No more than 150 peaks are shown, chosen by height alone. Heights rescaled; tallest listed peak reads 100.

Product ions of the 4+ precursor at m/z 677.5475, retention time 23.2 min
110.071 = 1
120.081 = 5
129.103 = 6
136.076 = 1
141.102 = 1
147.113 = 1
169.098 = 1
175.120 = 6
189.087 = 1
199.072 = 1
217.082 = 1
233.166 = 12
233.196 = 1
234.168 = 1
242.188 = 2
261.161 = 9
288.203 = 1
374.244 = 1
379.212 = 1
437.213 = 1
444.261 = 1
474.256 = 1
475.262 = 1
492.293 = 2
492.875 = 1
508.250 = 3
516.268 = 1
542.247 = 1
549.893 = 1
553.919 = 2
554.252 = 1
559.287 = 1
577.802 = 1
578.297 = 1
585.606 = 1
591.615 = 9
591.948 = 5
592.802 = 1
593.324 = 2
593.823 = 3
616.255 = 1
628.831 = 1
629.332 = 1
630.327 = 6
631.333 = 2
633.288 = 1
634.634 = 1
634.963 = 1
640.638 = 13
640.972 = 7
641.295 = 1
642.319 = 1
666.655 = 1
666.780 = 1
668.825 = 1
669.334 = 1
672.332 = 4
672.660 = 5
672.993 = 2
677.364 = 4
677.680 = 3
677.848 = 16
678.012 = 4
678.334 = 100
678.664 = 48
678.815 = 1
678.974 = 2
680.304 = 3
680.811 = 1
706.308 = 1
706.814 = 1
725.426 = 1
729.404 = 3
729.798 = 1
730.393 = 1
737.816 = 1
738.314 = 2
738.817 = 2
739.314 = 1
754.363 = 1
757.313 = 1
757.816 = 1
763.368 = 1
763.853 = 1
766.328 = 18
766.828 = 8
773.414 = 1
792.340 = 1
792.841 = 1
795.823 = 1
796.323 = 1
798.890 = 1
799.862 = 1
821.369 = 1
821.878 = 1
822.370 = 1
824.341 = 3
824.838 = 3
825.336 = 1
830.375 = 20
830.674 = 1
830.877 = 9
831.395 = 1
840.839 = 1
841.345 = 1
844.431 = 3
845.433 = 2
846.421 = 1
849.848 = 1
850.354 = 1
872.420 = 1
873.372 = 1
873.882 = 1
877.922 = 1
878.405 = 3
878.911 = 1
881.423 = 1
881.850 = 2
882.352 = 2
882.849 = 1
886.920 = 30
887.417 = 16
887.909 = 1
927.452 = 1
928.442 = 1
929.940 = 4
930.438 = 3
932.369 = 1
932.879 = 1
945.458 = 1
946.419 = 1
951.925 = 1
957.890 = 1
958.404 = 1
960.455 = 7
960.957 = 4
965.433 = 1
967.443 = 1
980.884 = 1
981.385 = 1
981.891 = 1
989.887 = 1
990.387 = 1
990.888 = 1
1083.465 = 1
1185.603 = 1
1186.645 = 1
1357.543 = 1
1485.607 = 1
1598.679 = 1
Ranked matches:
* KPAFDAVDTDGDGSM(+15.99)THDEWHGFR | 0.99
Modified residues: oxidation on M15
Molecular formula: C116H163N33O41S
Bond coverage: 15 of 23
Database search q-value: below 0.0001
Protein: EF hand domain protein (DVU_2411, Q729E0)
Location: 49-72
Neutral mass: 2706.161 Da
Residues the ladder does not order: K1-F4, G13-T16, E19-W20, G22-F23
Fragment annotation:
110.07 → imm. H
120.08 → imm. F
175.12 → y1
379.21 → y3
444.26 → b4
516.27 → y4
542.25 → y8++
549.89 → y14+++
559.29 → b5
630.33 → b6
631.33 → b6 13C
706.31 → y12-CH4SO++
706.81 → y12-CH4SO++ 13C
729.40 → b7
729.80 → y12-NH3++
738.31 → y12++
738.82 → y12++ 13C
739.31 → y12++ 13C2
792.34 → y14-CH4SO++
792.84 → y14-CH4SO++ 13C
795.82 → y13++
796.32 → y13++ 13C
824.34 → y14++
824.84 → y14++ 13C
825.34 → y14++ 13C2
831.40 → y6
844.43 → b8
845.43 → b8 13C
849.85 → y15-CH4SO++
850.35 → y15-CH4SO++ 13C
881.85 → y15++
882.35 → y15++ 13C
882.85 → y15++ 13C2
927.45 → b9-H2O
928.44 → b9-NH3
932.37 → y16++
932.88 → y16++ 13C
945.46 → b9
946.42 → y7
957.89 → y17-CH4SO++
980.88 → y17-H2O++
981.39 → y17-H2O++ 13C
981.89 → y17-H2O++ 13C2
989.89 → y17++
990.39 → y17++ 13C
990.89 → y17++ 13C2
1083.47 → y8

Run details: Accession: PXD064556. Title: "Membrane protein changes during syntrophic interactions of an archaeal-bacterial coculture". The study covers Nitratidesulfovibrio vulgaris str. Hildenborough and Methanococcus maripaludis S2. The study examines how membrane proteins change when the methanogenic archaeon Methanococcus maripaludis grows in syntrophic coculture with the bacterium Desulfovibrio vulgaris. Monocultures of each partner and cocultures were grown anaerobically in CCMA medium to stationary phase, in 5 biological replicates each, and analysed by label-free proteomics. The sample: material: whole cells; medium: CCMA medium, anaerobic, 37 °C; time: stationary phase. Enzyme used for proteolysis: trypsin. Setup: Orbitrap Exploris 480, HCD.